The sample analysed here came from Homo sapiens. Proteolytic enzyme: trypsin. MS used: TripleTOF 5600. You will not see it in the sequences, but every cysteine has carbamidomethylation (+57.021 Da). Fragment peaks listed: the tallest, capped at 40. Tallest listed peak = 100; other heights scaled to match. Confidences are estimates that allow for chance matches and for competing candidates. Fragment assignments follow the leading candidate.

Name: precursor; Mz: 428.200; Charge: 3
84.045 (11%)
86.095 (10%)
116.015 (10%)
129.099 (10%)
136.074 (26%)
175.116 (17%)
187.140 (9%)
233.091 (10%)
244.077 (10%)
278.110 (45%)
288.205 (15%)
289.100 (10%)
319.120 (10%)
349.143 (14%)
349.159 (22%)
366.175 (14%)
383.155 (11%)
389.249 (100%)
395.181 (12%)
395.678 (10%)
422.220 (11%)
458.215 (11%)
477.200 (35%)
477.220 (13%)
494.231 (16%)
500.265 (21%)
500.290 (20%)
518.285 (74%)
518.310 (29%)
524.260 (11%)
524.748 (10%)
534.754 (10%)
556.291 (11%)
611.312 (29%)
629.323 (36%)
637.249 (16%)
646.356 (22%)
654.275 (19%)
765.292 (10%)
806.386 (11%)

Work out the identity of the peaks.
175.116 = y(1) +R | 288.205 = y(2) +I | 389.249 = y(3) +T | 518.285 = y(4) +E | 646.356 = y(5) +Q | 806.386 = y(6) +C | 278.110 = b(2) +YN | 349.143 = b(3) +A | 477.200 = b(4) +Q | 637.249 = b(5) +C | 765.292 = b(6) +Q | 500.290 = y(4)-18 | 629.323 = y(5)-17 | 395.181 = y(6)-17(2+) | 494.231 = y(8)-18(2+) | 84.045 = immonium E-18 | 86.095 = immonium L/I | 136.074 = immonium Y

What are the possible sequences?
YNAQCQETIR
Confidence: high, 99%

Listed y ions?
y1, y2, y3, y4, y5 and y6.

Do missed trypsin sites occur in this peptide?
It has none.

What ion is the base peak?
You are looking at y(3) at m/z 389.249, which corresponds to the last 3 residues (TIR), charge 1+.

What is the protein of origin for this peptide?
Midkine (MDK, P21741), residues 112 to 121.